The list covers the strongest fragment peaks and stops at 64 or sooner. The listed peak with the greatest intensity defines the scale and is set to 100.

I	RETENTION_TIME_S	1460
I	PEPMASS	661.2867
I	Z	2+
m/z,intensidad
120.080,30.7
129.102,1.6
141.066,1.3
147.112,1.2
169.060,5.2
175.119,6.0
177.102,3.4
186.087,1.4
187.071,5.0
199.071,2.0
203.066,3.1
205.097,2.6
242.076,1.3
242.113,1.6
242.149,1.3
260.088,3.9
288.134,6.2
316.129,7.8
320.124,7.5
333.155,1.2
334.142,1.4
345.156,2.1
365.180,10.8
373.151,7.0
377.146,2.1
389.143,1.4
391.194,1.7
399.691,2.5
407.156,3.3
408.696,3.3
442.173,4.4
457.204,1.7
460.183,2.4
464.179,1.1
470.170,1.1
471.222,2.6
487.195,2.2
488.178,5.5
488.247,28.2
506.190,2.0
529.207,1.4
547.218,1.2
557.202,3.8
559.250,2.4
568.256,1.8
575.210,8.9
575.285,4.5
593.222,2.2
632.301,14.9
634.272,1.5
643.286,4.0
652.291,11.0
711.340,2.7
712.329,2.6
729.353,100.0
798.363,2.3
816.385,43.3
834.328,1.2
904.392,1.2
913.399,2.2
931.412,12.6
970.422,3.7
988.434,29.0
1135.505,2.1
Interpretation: Q(deam)GFGDSPGSPSER (99%)
Mods: deamidation on Q1
Elemental formula: C54H80N16O23
Calculated mass: 1320.5582 Da
Error: +0.5 ppm
Share of listed intensity explained: 87%
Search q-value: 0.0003
From protein: Protein TIC 40, chloroplastic (KIW84_054168, A0A9D4WSE0)
Protein's organism: Pisum sativum
Marked peaks:
175.12 y1
391.19 y3
488.25 y4
575.29 y5
632.30 y6
729.35 y7
365.18 y7++
816.39 y8
408.70 y8++
931.41 y9
988.43 y10
1135.51 y11
568.26 y11++
187.07 b2
334.14 b3
506.19 b5
593.22 b6
834.33 b9
471.22 y4-NH3
711.34 y7-H2O
712.33 y7-NH3
399.69 y8-H2O++
913.40 y9-H2O
457.20 y9-H2O++
970.42 y10-H2O
559.25 y11-H2O++
169.06 b2-H2O
316.13 b3-H2O
373.15 b4-H2O
488.18 b5-H2O
575.21 b6-H2O
177.10 GF-CO internal
203.07 DS internal
205.10 GF internal
242.08 GDS-H2O internal
242.11 SPG internal
260.09 GDS internal
320.12 FGD internal
377.15 GFGD internal
407.16 FGDS internal
120.08 imm F

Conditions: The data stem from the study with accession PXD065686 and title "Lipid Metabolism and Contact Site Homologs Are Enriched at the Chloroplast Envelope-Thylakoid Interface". Sample source (organism): Lathyrus oleraceus. Sample conditions: material: chloroplast membrane fraction; extract: sucrose gradient membrane fraction, in-gel tryptic digest. Protease for the digest: trypsin. The measurements were made on Orbitrap Eclipse.